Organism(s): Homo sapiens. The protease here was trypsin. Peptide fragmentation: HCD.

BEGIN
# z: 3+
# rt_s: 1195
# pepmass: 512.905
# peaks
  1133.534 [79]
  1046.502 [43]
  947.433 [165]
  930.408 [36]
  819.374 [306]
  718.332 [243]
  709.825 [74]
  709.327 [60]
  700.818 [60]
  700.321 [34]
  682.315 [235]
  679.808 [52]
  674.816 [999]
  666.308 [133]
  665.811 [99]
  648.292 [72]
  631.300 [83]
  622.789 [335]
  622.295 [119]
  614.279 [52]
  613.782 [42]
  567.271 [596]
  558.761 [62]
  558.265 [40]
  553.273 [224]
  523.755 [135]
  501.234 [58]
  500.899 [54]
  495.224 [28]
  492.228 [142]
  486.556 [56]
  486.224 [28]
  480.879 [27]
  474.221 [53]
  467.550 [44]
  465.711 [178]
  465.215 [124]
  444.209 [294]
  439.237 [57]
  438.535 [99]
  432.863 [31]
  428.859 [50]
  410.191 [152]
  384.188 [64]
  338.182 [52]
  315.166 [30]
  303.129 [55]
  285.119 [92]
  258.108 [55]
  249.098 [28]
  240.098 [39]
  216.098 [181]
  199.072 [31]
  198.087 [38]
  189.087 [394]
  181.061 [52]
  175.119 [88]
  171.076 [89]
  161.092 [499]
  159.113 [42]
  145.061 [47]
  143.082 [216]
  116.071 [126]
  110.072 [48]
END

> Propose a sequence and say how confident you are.
TSSQSVQHENTYR
ID confidence: 99%

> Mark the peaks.
110.072 [imm H] | 161.092 [a2] | 171.076 [b2-H2O] | 175.119 [y1] | 189.087 [b2] | 198.087 [int SQ-H2O] | 216.098 [int SQ] | 258.108 [b3-H2O] | 285.119 [int SSQ-H2O] | 303.129 [int SSQ] | 315.166 [int QSV] | 338.182 [y2] | 410.191 [y6 2+] | 465.215 [y7-H2O 2+] | 465.711 [y7-NH3 2+] | 474.221 [y7 2+] | 523.755 [y8 2+] | 553.273 [y4] | 558.265 [y9-H2O 2+] | 558.761 [y9-NH3 2+] | 567.271 [y9 2+] | 622.295 [y10-H2O 2+] | 622.789 [y10-NH3 2+] | 631.300 [y10 2+] | 665.811 [y11-H2O 2+] | 666.308 [y11-NH3 2+] | 674.816 [y11 2+] | 682.315 [y5] | 700.321 [b7-H2O] | 709.327 [y12-H2O 2+] | 709.825 [y12-NH3 2+] | 718.332 [b7] | 819.374 [y6] | 930.408 [y7-NH3] | 947.433 [y7] | 1046.502 [y8] | 1133.534 [y9]